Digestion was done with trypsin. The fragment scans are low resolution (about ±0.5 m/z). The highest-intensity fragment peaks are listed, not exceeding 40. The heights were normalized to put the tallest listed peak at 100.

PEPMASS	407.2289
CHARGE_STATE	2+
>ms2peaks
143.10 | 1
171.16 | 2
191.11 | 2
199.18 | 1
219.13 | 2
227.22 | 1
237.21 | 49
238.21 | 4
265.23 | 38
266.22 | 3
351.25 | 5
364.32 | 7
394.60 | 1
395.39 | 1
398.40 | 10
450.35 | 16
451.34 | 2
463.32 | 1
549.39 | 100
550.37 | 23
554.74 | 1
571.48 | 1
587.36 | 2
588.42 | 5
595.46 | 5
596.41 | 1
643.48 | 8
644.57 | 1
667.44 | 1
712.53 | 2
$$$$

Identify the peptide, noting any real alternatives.
TYVVFGK
Est. probability: 0.99

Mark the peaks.
549.39 y5, 237.21 a2, 265.23 b2, 550.37 y5 iso1, 450.35 y4, 398.40 precursor-H2O²⁺, 364.32 b3, 351.25 y3, 451.34 y4 iso1, 463.32 b4, 667.44 b6

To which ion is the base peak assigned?
The peak at m/z 549.39 is y5: the last 5 residues (VVFGK), charge 1+.

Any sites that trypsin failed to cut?
No missed sites.

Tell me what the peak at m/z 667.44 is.
m/z 667.44 = b6; the first 6 residues (TYVVFG), charge 1+.

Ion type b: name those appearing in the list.
b2, b3, b4 and b6.